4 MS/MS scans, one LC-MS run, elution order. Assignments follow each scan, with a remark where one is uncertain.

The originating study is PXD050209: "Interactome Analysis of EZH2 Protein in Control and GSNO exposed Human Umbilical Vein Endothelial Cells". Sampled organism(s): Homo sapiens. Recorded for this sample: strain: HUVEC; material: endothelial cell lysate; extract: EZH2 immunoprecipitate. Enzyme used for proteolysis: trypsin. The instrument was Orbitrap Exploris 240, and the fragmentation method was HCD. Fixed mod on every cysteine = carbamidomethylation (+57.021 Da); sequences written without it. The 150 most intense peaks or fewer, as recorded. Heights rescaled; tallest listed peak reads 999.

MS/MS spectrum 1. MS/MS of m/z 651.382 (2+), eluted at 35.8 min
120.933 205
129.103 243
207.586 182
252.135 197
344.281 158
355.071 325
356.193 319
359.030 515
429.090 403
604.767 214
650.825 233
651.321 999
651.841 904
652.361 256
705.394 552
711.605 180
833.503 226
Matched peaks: 705.394 y6, 833.503 y7 +K, 129.103 y1-H2O
Putative peptide: KGPNAKALQVM(+15.99)K with an M+1 precursor
Estimated confidence: 50%
Runners-up: nothing close

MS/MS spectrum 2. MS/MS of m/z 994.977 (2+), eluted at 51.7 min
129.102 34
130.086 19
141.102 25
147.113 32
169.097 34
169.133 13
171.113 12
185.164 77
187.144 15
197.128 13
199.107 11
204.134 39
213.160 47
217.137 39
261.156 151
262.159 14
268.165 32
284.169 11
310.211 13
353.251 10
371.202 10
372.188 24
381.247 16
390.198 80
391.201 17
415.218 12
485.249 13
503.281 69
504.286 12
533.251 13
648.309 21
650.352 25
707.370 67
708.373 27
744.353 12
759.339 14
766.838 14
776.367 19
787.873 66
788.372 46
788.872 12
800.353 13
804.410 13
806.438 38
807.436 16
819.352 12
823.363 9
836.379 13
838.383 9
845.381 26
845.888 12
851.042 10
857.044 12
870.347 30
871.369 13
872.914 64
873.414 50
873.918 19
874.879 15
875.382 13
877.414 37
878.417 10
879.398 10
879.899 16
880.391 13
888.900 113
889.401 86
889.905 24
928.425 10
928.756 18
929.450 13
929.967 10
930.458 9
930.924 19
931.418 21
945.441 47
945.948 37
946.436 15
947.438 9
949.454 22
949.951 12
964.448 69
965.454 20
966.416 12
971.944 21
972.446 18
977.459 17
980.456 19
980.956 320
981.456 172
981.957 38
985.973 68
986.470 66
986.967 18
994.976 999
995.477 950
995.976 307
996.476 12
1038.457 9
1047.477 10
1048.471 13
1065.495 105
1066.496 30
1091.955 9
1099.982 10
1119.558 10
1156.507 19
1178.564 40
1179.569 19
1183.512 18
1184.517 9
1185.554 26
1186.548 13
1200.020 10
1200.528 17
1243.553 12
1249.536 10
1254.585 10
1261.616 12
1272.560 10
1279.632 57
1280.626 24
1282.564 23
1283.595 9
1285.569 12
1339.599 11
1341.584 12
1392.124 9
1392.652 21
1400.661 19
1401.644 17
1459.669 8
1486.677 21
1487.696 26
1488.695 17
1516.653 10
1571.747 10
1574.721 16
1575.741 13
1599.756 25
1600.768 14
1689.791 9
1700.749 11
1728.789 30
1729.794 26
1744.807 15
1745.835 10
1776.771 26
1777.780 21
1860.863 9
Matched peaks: none
Putative peptide: not identified

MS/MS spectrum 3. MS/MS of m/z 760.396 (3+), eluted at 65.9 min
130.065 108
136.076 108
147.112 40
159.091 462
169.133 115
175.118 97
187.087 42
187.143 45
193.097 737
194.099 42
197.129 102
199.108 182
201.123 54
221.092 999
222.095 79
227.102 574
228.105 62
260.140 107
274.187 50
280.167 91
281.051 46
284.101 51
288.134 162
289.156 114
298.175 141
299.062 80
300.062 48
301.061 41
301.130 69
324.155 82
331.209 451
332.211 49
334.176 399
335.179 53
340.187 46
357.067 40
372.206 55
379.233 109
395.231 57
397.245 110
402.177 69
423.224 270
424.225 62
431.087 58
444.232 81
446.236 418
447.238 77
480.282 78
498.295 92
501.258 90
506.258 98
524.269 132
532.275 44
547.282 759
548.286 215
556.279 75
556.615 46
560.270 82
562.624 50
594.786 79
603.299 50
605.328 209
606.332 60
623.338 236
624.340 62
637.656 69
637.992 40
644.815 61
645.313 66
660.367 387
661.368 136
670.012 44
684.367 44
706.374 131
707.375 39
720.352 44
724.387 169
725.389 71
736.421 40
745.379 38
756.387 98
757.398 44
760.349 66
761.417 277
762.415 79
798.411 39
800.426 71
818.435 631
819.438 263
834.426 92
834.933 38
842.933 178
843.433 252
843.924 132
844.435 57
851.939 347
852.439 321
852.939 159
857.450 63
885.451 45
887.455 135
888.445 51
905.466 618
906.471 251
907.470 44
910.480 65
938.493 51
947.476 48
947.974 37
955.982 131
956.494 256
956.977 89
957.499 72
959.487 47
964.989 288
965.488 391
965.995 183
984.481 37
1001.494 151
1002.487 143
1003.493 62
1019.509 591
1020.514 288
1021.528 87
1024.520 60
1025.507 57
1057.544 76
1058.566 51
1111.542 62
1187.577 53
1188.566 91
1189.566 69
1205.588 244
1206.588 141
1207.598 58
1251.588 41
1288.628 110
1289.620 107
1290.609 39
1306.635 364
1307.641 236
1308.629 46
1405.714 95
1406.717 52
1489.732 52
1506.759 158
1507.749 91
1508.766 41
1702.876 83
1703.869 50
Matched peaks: none
Putative peptide: unknown

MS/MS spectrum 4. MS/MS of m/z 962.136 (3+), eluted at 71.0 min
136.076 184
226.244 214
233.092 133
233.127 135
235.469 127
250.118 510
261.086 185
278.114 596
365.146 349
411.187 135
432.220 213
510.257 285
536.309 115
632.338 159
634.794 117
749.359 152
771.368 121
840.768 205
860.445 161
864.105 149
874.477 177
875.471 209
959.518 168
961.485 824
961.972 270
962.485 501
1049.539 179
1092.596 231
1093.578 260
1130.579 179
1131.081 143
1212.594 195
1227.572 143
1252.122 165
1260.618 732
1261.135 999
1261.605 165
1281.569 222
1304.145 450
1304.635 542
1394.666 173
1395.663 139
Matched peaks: 432.220 y4, 632.338 y6 +TV, 860.445 y8 +DL, 959.518 y9 +V, 1130.579 y20++, 1304.145 y23++ +SPY, 278.114 b2 +NY, 365.146 b3 +S, 1252.122 y22-NH3++, 261.086 b2-NH3, 250.118 a2, 136.076 Y immonium, 1131.081 y20++ isotope
Putative peptide: NYSPYYNTIDD(-18.01)LKDQIVDLTVGNNK
Estimated confidence: 10%
Runners-up: NYSPYYNTIDDLKD(-18.01)QIVDLTVGNNK (10%); NYSPYYNTID(-18.01)DLKDQIVDLTVGNNK (10%); NYSPYYNT(-18.01)IDDLKDQIVDLTVGNNK (5%)
Same sequence; the site is what is uncertain.